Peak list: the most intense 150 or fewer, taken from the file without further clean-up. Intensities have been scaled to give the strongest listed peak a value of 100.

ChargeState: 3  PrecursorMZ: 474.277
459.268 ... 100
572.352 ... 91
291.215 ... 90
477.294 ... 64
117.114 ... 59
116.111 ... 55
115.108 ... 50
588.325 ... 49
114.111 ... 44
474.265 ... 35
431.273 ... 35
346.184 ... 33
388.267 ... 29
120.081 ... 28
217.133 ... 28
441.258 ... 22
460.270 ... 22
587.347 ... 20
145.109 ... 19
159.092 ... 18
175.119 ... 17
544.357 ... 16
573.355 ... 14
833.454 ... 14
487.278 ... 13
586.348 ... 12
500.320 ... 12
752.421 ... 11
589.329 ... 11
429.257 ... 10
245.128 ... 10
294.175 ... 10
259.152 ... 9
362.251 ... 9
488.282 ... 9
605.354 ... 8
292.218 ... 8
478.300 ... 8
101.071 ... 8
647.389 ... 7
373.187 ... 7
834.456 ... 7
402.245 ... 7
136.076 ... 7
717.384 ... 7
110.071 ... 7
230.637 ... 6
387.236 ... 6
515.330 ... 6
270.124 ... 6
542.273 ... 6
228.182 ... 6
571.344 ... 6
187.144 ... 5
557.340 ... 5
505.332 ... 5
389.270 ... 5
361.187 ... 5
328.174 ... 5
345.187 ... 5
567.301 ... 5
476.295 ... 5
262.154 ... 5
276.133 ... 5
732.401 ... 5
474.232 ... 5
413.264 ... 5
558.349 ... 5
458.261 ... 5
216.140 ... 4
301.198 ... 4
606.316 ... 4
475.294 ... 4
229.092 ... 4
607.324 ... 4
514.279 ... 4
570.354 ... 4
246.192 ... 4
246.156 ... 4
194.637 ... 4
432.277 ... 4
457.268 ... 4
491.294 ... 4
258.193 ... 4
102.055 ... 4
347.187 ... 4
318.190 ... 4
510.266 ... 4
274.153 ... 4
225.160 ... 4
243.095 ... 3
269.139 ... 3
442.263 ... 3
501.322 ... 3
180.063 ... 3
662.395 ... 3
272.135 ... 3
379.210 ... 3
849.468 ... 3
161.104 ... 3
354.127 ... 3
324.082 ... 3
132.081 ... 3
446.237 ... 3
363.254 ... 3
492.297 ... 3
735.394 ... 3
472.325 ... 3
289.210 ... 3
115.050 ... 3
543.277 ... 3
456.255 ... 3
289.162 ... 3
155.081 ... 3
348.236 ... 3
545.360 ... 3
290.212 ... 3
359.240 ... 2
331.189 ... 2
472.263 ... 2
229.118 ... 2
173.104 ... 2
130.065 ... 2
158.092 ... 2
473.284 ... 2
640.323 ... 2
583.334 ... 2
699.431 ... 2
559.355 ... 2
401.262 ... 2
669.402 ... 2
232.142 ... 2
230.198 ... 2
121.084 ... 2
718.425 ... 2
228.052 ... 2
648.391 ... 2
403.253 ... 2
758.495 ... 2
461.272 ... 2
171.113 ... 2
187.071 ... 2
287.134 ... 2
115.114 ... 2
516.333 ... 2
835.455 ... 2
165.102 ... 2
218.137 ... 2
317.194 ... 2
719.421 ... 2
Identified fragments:
101.071: imm Q
114.111: tag reporter
115.108: tag reporter
115.114: tag reporter
116.111: tag reporter
117.114: tag reporter
120.081: imm F
121.084: imm F iso1
145.109: cleaved tag
159.092: imm W
217.133: int(PF-CO)
218.137: int(PF-CO) iso1
230.637: y2-NH3++
245.128: int(PF)
259.152: b1
276.133: int(FQ)
291.215: y1
292.218: y1 iso1
318.190: a2
328.174: b2-H2O
346.184: b2
347.187: b2 iso1
373.187: int(PFQ)
431.273: a3
432.277: a3 iso1
441.258: b3-H2O
442.263: b3-H2O iso1
459.268: b3
460.270: b3 iso1
461.272: b3 iso2
477.294: y2
478.300: y2 iso1
544.357: a4
545.360: a4 iso1
572.352: b4
573.355: b4 iso1
588.325: y3-NH3
589.329: y3-NH3 iso1
605.354: y3
669.402: b5
735.394: y4-NH3
752.421: y4
849.468: y5
What it could be:
  [+144.1021]-NSLLPFQWK[+144.1021] | 0.99
Modified residues: an iTRAQ 4-plex tag on the N-terminus and an iTRAQ 4-plex tag on K9
Chemical formula: C63[13C]6H105N15[15N]2O15
Monoisotopic mass: 1419.8118 Da
Bonds covered: 8 of 8
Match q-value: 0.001
From protein: Outer dense fiber protein 4 (Odf4, Q8VI88)
Residues: 27-35
Species: Mus musculus
Observed mass: 1419.809 Da

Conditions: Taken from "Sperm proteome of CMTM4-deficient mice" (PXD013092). organism=Mus musculus. Recorded for this sample: material: sperm; itraq mix: Cmtm4 knockout and wild type. Enzyme: trypsin. Data were collected on Q Exactive.